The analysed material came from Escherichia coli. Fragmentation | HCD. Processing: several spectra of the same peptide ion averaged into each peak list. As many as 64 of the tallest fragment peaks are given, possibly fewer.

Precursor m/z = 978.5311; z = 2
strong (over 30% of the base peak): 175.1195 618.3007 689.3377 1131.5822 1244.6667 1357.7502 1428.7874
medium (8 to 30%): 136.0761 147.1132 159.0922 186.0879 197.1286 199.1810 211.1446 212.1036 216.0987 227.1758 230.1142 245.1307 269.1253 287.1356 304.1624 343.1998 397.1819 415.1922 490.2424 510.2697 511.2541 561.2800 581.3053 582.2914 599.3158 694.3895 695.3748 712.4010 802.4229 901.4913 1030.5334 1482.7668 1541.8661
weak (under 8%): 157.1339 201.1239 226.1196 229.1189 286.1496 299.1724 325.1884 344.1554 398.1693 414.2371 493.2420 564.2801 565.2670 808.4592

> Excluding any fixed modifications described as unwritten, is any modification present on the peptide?
No modifications to list.

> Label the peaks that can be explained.
175.12 [y1 +R], 304.16 [y2 +E], 490.24 [y3 +W], 561.28 [y4 +A], 618.30 [y5 +G], 689.34 [y6 +A], 802.42 [y7 +L], 901.49 [y8 +V], 1030.53 [y9 +E], 1131.58 [y10 +T], 1244.67 [y11 +I], 1357.75 [y12 +I], 1428.79 [y13 +A], 1541.87 [y14 +L], 186.09 [b2 +AN], 287.14 [b3 +T], 415.19 [b4 +Q], 599.32 [b6 +LA], 712.40 [b7 +I], 286.15 [y2-H2O], 269.13 [b3-H2O], 397.18 [b4-H2O], 398.17 [b4-NH3], 510.27 [b5-H2O], 511.25 [b5-NH3], 581.31 [b6-H2O], 582.29 [b6-NH3], 694.39 [b7-H2O], 695.37 [b7-NH3], 808.46 [b8-NH3], 199.18 [int II-CO], 201.12 [int EV-CO], 212.10 [int TQ-H2O], 216.10 [int NT], 227.18 [int II], 229.12 [int EV], 230.11 [int TQ], 325.19 [int TQL-H2O], 343.20 [int TQL], 344.16 [int NTQ], 414.24 [int TQLA], 159.09 [imm. W]

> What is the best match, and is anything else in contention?
ANTQLAIITEVLAGAWER, probability 0.99

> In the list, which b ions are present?
b2, b3, b4, b6 and b7.

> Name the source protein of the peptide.
Probable HTH-type transcriptional regulator YhaJ (yhaJ, P67660), residues 123 to 140.

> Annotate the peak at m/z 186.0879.
The identity of the m/z 186.0879 peak is b2: the first 2 residues (AN), charge 1+.

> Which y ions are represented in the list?
y1, y2, y3, y4, y5, y6, y7, y8, y9, y10, y11, y12, y13 and y14.